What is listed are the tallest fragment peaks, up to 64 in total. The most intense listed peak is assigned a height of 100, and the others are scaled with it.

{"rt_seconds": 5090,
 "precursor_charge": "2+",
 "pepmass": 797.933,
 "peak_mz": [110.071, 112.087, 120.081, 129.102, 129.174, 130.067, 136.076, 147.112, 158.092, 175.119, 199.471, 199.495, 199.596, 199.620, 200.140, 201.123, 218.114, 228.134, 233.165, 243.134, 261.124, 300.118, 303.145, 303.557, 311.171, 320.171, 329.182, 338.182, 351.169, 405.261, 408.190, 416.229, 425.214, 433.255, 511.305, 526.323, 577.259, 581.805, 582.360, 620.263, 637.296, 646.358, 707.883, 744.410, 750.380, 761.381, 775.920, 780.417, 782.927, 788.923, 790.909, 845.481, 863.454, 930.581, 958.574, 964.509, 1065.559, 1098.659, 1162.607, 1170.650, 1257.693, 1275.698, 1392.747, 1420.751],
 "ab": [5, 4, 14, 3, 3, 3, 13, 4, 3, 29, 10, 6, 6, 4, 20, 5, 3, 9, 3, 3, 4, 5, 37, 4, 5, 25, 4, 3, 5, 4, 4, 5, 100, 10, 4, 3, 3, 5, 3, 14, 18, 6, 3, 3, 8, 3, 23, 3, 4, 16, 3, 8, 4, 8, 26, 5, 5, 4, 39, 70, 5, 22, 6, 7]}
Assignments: 112.087 (Imm-R-NH3); 136.076 (Imm-Y); 158.092 (y(1)-NH3); 175.119 (y(1)); 300.118 (PDS internal); 303.145 (b(2)-NH3); 320.171 (b(2)); 338.182 (y(2)); 405.261 (a(3)); 408.190 (y(3)-NH3); 416.229 (b(3)-NH3); 425.214 (y(3)); 433.255 (b(3)); 526.323 (PTTLL internal); 581.805 (y(10)²⁺); 620.263 (y(5)-NH3); 637.296 (y(5)); 707.883 (y(12)-NH3²⁺); 750.380 (y(6)); 788.923 (parent-H2O²⁺); 845.481 (b(7)); 863.454 (y(7)); 930.581 (a(8)); 958.574 (b(8)); 964.509 (y(8)); 1065.559 (y(9)); 1162.607 (y(10)); 1170.650 (b(10)); 1257.693 (b(11)); 1275.698 (y(11)); 1392.747 (a(12)); 1420.751 (b(12))
Match: YRLPTTLLPDSYR (99%)
Modified residues: none
Formula: C73H115N19O21
From protein: Aminopeptidase N (ANPEP, P79098)
Residues: 71-83
Species: Bos taurus
Neutral mass: 1593.851 Da
Residues whose order the peaks leave open: Y1-R2, P9-D10

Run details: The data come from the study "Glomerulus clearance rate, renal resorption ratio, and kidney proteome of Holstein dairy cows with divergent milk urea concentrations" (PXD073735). Species of origin: Bos taurus. The sample: strain: German Holstein; material: kidney cortex and medulla; medium: total mixed ration, 15% crude protein. Digestion was done with trypsin. Spectra from Q Exactive HF.